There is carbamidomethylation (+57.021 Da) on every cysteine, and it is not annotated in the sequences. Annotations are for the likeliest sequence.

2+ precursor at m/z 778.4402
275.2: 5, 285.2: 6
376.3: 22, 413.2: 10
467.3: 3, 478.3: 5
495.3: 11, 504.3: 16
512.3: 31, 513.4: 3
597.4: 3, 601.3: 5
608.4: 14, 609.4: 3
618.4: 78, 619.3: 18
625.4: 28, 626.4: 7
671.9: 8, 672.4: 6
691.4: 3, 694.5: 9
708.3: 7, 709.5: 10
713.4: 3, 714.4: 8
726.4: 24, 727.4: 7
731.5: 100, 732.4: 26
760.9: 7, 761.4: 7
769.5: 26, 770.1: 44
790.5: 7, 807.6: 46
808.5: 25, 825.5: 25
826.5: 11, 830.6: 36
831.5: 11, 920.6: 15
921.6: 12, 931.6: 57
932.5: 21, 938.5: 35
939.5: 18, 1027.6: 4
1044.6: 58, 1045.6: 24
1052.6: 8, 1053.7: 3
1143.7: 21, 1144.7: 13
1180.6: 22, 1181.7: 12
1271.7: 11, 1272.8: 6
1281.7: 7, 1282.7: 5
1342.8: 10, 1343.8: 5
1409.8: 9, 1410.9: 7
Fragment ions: y2 +QK (275.2) | y3 +T (376.3) | y4 +Q (504.3) | y5 +N (618.4) | y6 +I (731.5) | y7 +V (830.6) | y8 +T (931.6) | y9 +L (1044.6) | y10 +V (1143.7) | y11 +Q (1271.7) | y12 +A (1342.8) | y12^2+ (671.9) | b3 +NVA (285.2) | b4 +Q (413.2) | b5 +V (512.3) | b6 +L (625.4) | b7 +T (726.4) | b8 +V (825.5) | b9 +I (938.5) | b10 +N (1052.6) | b11 +Q (1180.6) | b12 +T (1281.7) | b13 +Q (1409.8) | y5-17 (601.3) | y6-18 (713.4) | y6-17 (714.4) | y9-17 (1027.6) | b5-17 (495.3) | b6-17 (608.4) | b7-18 (708.3) | b7-17 (709.5) | b8-18 (807.6) | b9-18 (920.6) | a6 (597.4) | prec-18^2+ (769.5) | b5 13C (513.4) | b6-17 13C (609.4) | y5 13C (619.3) | b6 13C (626.4) | b7 13C (727.4) | y6 13C (732.4) | b8 13C (826.5) | y7 13C (831.5) | y8 13C (932.5) | b9 13C (939.5) | y9 13C (1045.6) | b10 13C (1053.7) | y10 13C (1144.7) | b11 13C (1181.7) | y11 13C (1272.8) | b12 13C (1282.7) | y12 13C (1343.8) | b13 13C (1410.9)
Peptide: NVAQVLTVINQTQK
Est. probability: 99%
Elemental formula: C67H118N20O22
Theoretical neutral mass: 1554.8730 Da
Error: -4.6 ppm
Matched intensity: 88%
Backbone bonds with an ion: 12 of 13
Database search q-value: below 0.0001
From protein: 60S ribosomal protein L35 (AB1Y20_022697, A0AB34JJK4)
Protein positions: 52-65
Species: Prymnesium parvum
Observed mass: 1554.866 Da

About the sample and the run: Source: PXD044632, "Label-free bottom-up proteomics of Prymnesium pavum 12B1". Organism(s): Prymnesium parvum. Experimental condition: strain: 12B1; material: lyophilized cell pellet; extract: tryptic peptides (urea/SDS lysate). Cleavage enzyme: trypsin. Instrument = Orbitrap Fusion; fragmentation = CID. Fragment masses are of low resolution, good to about 0.5 m/z.